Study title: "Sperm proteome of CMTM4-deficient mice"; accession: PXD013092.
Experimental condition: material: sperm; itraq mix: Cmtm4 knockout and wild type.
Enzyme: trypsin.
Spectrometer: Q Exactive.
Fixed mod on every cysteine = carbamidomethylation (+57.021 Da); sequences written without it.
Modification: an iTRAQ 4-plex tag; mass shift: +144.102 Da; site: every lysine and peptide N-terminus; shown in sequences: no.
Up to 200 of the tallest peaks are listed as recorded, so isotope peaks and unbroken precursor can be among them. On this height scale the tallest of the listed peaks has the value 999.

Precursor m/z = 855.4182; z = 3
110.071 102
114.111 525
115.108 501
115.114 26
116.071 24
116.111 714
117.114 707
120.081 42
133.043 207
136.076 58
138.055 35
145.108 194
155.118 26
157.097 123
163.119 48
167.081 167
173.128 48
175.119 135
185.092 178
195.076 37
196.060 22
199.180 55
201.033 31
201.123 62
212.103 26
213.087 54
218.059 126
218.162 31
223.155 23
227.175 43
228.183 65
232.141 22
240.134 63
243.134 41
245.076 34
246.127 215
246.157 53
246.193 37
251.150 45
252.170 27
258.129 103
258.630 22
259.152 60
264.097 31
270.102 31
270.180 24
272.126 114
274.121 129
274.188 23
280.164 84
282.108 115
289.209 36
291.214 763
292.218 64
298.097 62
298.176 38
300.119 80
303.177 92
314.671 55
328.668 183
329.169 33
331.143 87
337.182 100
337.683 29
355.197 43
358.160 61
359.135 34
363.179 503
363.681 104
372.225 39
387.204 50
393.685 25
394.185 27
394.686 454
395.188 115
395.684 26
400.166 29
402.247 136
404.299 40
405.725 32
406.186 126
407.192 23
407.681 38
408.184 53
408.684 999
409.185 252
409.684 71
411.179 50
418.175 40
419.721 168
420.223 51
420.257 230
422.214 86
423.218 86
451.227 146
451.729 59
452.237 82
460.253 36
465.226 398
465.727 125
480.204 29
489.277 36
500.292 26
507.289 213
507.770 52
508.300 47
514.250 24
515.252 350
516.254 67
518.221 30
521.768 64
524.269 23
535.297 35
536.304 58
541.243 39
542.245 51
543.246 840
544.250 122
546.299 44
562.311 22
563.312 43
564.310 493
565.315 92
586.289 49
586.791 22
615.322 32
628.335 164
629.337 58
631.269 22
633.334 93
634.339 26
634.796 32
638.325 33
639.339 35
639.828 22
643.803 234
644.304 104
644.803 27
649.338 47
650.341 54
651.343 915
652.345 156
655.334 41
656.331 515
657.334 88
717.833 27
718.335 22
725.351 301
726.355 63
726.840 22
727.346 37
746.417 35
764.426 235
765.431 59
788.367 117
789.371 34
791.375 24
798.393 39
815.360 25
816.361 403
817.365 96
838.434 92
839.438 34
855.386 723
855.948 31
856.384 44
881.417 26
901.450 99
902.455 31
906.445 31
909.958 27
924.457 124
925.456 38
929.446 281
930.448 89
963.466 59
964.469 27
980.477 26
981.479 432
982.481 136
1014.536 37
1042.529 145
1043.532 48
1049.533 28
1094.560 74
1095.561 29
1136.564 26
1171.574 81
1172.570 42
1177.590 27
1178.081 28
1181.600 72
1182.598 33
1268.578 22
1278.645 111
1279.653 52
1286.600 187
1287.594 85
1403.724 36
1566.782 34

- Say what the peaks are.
  291.214 is y1+, 420.257 is y2+, 507.289 is y3+, 564.310 is y4+, 651.343 is y5+, 764.426 is y6+, 924.457 is y7+, 981.479 is y8+, 1094.560 is y9+, 1181.600 is y10+, 1278.645 is y11+, 639.828 is y11++, 246.157 is b1+, 406.186 is b2+, 543.246 is b3+, 272.126 is b3++, 656.331 is b4+, 328.668 is b4++, 816.361 is b5+, 408.684 is b5++, 929.446 is b6+, 465.226 is b6++, 1042.529 is b7+, 521.768 is b7++, 1171.574 is b8+, 586.289 is b8++, 1286.600 is b9+, 643.803 is b9++, 274.188 is y1-NH3+, 402.247 is y2-H2O+, 489.277 is y3-H2O+, 546.299 is y4-H2O+, 633.334 is y5-H2O+, 746.417 is y6-H2O+, 906.445 is y7-H2O+, 963.466 is y8-H2O+, 638.325 is b4-H2O+, 1268.578 is b9-H2O+, 634.796 is b9-H2O++, 726.840 is b11-H2O++, 218.162 is a1+, 515.252 is a3+, 628.335 is a4+, 788.367 is a5+, 901.450 is a6+, 1014.536 is a7+, 157.097 is internal-PS-CO, 167.081 is internal-PS-H2O, 173.128 is internal-SL-CO, 185.092 is internal-PS, 199.180 is internal-LL-CO, 201.123 is internal-SL, 213.087 is internal-DP, 218.059 is internal-GC, 223.155 is internal-HL-CO, 227.175 is internal-LL, 243.134 is internal-LE, 245.076 is internal-ED, 246.127 is internal-LC-CO, 251.150 is internal-HL, 270.102 is internal-CH-CO, 274.121 is internal-LC, 280.164 is internal-PSL-H2O, 282.108 is internal-DPS-H2O, 298.097 is internal-CH, 298.176 is internal-PSL, 300.119 is internal-DPS, 331.143 is internal-LGC, 355.197 is internal-PSLG, 358.160 is internal-LED, 387.204 is internal-LCL, 411.179 is internal-CHL, 418.175 is internal-SLGC, 500.292 is internal-LCLL, 110.071 is immonium H, 133.043 is immonium C(cam), 145.108 is whole tag, 114.111 is reporter, 115.108 is reporter, 115.114 is reporter, 116.111 is reporter, 117.114 is reporter, 292.218 is y1+ M+1, 329.169 is b4++ M+1, 407.192 is b2+ M+1, 409.185 is b5++ M+1, 409.684 is b5++ M+2, 465.727 is b6++ M+1, 516.254 is a3+ M+1, 544.250 is b3+ M+1, 565.315 is y4+ M+1, 586.791 is b8++ M+1, 629.337 is a4+ M+1, 634.339 is y5-H2O+ M+1, 644.304 is b9++ M+1, 644.803 is b9++ M+2, 652.345 is y5+ M+1, 657.334 is b4+ M+1, 727.346 is b11-H2O++ M+1, 765.431 is y6+ M+1, 789.371 is a5+ M+1, 817.365 is b5+ M+1, 902.455 is a6+ M+1, 925.456 is y7+ M+1, 930.448 is b6+ M+1, 964.469 is y8-H2O+ M+1, 982.481 is y8+ M+1, 1043.532 is b7+ M+1, 1095.561 is y9+ M+1, 1172.570 is b8+ M+1, 1182.598 is y10+ M+1, 1279.653 is y11+ M+1, 1287.594 is b9+ M+1

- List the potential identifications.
  TCHLCLLEDPSLGCISGSEK
Chance of being right: 99%